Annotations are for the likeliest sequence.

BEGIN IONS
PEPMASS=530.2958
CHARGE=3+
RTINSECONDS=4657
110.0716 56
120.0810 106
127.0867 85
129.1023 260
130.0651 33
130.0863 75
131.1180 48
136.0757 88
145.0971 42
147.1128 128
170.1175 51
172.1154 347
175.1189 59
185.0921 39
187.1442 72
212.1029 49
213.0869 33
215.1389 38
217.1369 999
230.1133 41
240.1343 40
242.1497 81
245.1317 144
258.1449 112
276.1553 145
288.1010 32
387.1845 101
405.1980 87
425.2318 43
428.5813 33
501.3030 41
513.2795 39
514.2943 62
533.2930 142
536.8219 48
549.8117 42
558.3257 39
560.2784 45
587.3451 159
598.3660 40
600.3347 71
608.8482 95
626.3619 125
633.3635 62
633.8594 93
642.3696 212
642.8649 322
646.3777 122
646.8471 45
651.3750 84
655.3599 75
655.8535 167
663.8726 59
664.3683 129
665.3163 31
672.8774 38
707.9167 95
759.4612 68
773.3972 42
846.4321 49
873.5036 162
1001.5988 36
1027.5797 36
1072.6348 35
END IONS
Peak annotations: no ion series assigned
Plausible peptides: not identified

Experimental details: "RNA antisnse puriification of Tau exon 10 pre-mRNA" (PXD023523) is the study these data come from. This sample is of Homo sapiens origin. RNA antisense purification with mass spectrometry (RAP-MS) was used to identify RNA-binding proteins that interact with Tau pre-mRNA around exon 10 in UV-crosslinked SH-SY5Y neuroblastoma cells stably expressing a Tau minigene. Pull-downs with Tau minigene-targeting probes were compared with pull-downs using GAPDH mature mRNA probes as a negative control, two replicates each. Recorded for this sample: strain: SH-SY5Y; material: cells; genotype: stably expressing Tau minigene; treatment: GAPDH mRNA probe pull-down (control); extract: RNA antisense purification after UV crosslinking. Digestion: trypsin. MS2 spectra: HCD, acquired on Q Exactive HF.